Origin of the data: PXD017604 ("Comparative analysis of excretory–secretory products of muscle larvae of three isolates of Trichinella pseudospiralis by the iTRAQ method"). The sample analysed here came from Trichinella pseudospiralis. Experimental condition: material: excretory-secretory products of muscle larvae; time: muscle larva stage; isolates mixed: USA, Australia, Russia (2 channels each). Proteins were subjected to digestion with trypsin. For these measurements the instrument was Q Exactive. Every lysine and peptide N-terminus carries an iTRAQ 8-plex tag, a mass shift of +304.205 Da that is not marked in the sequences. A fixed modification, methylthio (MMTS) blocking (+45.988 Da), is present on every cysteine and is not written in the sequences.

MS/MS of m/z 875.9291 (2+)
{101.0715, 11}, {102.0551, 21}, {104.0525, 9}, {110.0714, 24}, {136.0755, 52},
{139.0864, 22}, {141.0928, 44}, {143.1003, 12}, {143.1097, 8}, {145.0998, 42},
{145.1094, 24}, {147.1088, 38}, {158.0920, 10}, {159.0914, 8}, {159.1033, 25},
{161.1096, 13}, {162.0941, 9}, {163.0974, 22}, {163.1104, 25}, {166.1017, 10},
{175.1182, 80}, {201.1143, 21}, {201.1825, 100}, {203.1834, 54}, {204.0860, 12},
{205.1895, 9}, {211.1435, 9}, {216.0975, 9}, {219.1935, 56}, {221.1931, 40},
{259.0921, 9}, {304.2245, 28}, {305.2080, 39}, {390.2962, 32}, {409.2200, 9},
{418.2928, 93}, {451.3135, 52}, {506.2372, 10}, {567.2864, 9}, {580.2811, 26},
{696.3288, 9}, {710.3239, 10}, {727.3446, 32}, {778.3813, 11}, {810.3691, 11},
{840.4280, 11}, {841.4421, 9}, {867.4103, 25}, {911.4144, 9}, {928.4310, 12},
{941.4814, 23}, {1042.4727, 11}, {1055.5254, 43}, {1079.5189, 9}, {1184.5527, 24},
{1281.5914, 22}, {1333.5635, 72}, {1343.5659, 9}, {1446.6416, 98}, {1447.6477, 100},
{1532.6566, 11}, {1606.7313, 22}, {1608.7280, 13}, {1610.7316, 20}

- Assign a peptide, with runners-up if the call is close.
  LCENTLFGNSFR (very high)

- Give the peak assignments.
  102.0551: E immonium
158.0920: y1-NH3
175.1182: y1
305.2080: cleaved tag
390.2962: a1
409.2200: y3
418.2928: b1
506.2372: y4-NH3
567.2864: b2
580.2811: y5
696.3288: b3
710.3239: y6-NH3
727.3446: y6
810.3691: b4
840.4280: y7
867.4103: prec-NH3++
911.4144: b5
941.4814: y8
1055.5254: y9
1184.5527: y10
1333.5635: y11

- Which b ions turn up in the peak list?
  b1, b2, b3, b4 and b5.

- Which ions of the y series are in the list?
  y1, y3, y5, y6, y7, y8, y9, y10 and y11.

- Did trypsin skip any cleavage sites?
  The peptide contains none.

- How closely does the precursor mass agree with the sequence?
  The theoretical m/z is 875.9315, which gives an error of -2.8 ppm.